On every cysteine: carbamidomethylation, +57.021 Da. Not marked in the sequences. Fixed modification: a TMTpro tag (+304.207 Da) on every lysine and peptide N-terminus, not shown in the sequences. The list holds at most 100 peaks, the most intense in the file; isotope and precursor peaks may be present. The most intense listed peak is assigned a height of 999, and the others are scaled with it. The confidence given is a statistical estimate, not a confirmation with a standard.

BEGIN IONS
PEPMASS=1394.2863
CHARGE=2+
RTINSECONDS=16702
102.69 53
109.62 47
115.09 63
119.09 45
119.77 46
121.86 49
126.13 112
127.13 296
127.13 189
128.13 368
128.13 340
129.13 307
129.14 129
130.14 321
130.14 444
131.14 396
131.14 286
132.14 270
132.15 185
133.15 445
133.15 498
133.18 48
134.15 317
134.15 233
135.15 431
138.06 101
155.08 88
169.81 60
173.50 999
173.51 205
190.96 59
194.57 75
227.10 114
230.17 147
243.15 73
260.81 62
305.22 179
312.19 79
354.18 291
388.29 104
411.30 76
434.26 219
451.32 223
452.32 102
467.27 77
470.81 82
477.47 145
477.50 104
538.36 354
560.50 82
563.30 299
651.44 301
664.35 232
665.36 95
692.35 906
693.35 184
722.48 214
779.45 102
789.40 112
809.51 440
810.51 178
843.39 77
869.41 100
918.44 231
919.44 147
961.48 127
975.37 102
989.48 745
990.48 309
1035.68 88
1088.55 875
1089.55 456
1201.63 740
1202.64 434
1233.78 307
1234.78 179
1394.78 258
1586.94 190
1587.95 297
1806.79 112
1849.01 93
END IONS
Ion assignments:
b(3)	692.35
b(7)	1088.55
b(6)	989.48
b(8)	1201.63
reporter	133.15
b(7) isotope	1089.55
reporter	133.15
reporter	130.14
y(5)	809.51
b(8) isotope	1202.64
reporter	135.15
reporter	131.14
reporter	128.13
y(2)	538.36
reporter	128.13
reporter	130.14
reporter	134.15
b(6) isotope	990.48
y(9)	1233.78
reporter	129.13
y(3)	651.44
b(2)	563.30
reporter	127.13
int(PGAQ)	354.18
reporter	131.14
reporter	132.14
reporter	134.15
a(3)	664.35
b(5)	918.44
y(1)	451.32
b(1)	434.26
y(4)	722.48
reporter	127.13
reporter	132.15
b(3) isotope	693.35
tag ion	305.22
y(9) isotope	1234.78
y(5) isotope	810.51
b(5) isotope	919.44
reporter	129.14
a(6)	961.48
int(EP)	227.10
b(4)	789.40
reporter	126.13
y(1) isotope	452.32
int(PG)	155.08
y(7)	1035.68
int(PTL)	312.19
Best hit: EEEPEAVLPGAQPTLISAISK (confident, 99%)
Theoretical neutral mass: 2786.5563 Da | Mass error: +0.6 ppm | Matched intensity: 78% | Cleavages seen: 15 of 20 | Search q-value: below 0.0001 | From protein: Fatty acid synthase (Fasn, P19096) | Location: 1851-1871 | Species: Mus musculus | Observed mass: 2786.558 Da | Stretches of unproven order: P9-Q12, P13-T14

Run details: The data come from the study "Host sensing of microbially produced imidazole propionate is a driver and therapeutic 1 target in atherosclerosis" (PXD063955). The sample under study is from Mus musculus. Cells lysed in 2% SDS/TCEP buffer with protease and phosphatase inhibitors, boiled, clarified; protein digested and analysed by LC-MS/MS on an Orbitrap Fusion, likely isobaric-labelled multiplexes with peptide fractions. Digestion was done with trypsin. Fragmentation by HCD; spectra measured on Orbitrap Fusion.